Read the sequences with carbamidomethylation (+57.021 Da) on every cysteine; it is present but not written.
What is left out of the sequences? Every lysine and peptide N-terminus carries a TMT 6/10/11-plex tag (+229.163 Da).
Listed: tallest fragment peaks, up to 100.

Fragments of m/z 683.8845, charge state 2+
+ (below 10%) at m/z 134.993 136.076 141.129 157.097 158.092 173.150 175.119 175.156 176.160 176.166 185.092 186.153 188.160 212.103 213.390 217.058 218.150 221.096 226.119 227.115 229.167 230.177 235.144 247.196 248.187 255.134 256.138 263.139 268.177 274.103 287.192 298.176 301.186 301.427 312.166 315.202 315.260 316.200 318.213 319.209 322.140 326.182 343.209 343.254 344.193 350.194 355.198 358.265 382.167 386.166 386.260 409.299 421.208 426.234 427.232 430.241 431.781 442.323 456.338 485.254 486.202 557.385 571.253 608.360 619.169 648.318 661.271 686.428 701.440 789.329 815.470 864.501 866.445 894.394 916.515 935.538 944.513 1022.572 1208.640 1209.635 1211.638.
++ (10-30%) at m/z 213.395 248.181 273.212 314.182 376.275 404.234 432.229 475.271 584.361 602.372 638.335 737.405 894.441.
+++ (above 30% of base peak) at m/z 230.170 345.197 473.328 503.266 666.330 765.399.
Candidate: DSAYVEPK
P(correct): 0.99
Molecular formula: C56[13C]8H101N11[15N]2O19; Error: -0.1 ppm; Bond coverage: 7 of 7; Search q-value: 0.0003; From protein: Voltage-dependent L-type calcium channel subunit beta-2 (Cacnb2, Q8CC27); Protein positions: 559-566; Taxon: Mus musculus; Neutral mass: 1365.754 Da
Assignments: Imm-Y at 136.076; whole tag at 230.170; internal YV-CO at 235.144; internal YV at 263.139; internal SAY at 322.140; b1 at 345.197; y1-H2O at 358.265; y1 at 376.275; a2 at 404.234; internal SAYV at 421.208; b2 at 432.229; y2 at 473.328; a3 at 475.271; b3-H2O at 485.254; b3 at 503.266; y3-H2O at 584.361; y3 at 602.372; a4 at 638.335; b4-H2O at 648.318; b4 at 666.330; y4 at 701.440; a5 at 737.405; b5 at 765.399; y5 at 864.501; a6 at 866.445; b6 at 894.441; y6 at 935.538; y7 at 1022.572

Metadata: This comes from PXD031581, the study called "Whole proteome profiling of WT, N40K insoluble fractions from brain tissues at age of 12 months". Species: Mus musculus. Digestion of the proteins employed trypsin. Instrument: Q Exactive HF, HCD.